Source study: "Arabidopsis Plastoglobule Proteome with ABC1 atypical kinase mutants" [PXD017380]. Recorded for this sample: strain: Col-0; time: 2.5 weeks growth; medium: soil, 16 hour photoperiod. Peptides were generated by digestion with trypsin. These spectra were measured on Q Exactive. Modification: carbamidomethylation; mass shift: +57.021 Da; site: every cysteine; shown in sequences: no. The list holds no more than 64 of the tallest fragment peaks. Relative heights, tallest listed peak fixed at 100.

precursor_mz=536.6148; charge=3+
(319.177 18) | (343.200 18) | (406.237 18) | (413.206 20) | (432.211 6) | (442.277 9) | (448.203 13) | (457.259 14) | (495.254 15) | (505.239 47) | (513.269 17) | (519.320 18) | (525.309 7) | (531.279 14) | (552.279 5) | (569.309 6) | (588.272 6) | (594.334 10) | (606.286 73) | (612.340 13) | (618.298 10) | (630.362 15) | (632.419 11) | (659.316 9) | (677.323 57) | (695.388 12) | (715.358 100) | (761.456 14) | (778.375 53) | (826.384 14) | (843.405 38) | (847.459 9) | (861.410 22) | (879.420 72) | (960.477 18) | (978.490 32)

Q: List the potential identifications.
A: STVTAAVVTTATGEGSR - 99%

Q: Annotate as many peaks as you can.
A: {"319.18": "y_3", "505.24": "y_5", "606.29": "y_6", "677.32": "y_7", "778.38": "y_8", "879.42": "y_9", "978.49": "y_10", "531.28": "b_6", "588.27": "y_6-H2O", "659.32": "y_7-H2O", "861.41": "y_9-H2O", "960.48": "y_10-H2O", "513.27": "b_6-H2O", "612.34": "b_7-H2O", "343.20": "int. VTAA"}

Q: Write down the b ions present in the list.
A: b6.

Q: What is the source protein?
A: Putative DNA-binding protein At1g48610 (At1g48610, Q94AD1), residues 102 to 118; number of other genes with the same peptide: 1.

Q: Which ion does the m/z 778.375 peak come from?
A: That's y_8 at m/z 778.375, in other words the last 8 residues (TATGEGSR), charge 1+.

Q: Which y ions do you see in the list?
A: y3, y5, y6, y7, y8, y9 and y10.